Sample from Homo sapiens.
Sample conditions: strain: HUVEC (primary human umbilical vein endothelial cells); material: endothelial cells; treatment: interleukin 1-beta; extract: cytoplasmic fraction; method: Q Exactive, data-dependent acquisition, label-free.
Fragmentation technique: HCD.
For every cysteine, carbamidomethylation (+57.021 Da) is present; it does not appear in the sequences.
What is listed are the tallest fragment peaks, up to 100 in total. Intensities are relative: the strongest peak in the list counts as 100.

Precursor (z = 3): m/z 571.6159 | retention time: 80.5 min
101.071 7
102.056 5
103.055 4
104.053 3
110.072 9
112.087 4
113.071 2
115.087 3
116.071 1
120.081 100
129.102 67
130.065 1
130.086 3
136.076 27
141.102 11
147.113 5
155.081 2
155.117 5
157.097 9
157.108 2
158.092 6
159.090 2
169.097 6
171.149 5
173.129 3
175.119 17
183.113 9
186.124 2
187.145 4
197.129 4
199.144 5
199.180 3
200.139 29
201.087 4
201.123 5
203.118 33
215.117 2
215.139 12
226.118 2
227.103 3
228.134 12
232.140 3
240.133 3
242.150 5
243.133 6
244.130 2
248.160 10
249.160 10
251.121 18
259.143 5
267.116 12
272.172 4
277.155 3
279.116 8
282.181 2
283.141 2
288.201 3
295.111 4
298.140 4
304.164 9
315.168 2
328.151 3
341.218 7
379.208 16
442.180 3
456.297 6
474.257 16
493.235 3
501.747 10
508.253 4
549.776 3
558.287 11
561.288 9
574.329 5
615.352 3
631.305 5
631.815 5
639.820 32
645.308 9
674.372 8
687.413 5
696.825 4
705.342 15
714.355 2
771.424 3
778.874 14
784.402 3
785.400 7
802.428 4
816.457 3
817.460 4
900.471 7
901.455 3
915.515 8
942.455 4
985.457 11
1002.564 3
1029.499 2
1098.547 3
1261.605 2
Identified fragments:
ion	m/z
y1	175.12
y2	232.14
y3	379.21
y4	508.25
y5	645.31
y8++	501.75
y9++	558.29
y10++	639.82
y11++	705.34
y12++	778.87
b2	157.10
b3	304.16
y1-H2O	157.11
y1-NH3	158.09
y2-NH3	215.12
y8-NH3	985.46
y8-NH3++	493.24
y9-NH3	1098.55
y9-NH3++	549.78
y10-NH3	1261.61
y10-NH3++	631.31
y11-NH3++	696.83
a2	129.10
internal-IS-CO	173.13
internal-IS-H2O	183.11
internal-IS	201.12
internal-YI-CO	249.16
internal-FM-CO	251.12
internal-MY-CO	267.12
internal-YI	277.16
internal-FM	279.12
internal-MY	295.11
internal-ISN	315.17
internal-FMY	442.18
imm E	102.06
imm M	104.05
imm H	110.07
imm R-NH3	112.09
imm F	120.08
imm Y	136.08
ID: GVFMYISNRHEFGR - near certain
Modifications: none
Elemental formula: C77H113N23O20S
Monoisotopic mass: 1711.8253 Da
Explained intensity: 59%
Backbone bonds with an ion: 10 of 13
Protein match: Procollagen-lysine,2-oxoglutarate 5-dioxygenase 2 (PLOD2, O00469)
Taxon: Homo sapiens
Precursor neutral mass: 1711.826 Da